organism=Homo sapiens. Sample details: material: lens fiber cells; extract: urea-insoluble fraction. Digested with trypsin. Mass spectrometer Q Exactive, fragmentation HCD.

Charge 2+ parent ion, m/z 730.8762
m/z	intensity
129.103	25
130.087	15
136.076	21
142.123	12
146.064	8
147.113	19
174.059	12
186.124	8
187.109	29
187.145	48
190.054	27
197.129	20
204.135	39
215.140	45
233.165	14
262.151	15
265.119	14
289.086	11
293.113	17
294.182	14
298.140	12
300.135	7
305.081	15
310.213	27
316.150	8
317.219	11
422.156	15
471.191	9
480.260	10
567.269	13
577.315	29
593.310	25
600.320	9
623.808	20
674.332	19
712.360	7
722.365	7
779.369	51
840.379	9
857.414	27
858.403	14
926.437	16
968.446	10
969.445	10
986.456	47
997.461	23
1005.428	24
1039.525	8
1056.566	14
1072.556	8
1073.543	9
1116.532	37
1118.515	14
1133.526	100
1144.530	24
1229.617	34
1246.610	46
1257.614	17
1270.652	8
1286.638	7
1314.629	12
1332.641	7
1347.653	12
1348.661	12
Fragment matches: no assignments
Best candidate: unknown
Neutral mass: 1459.738 Da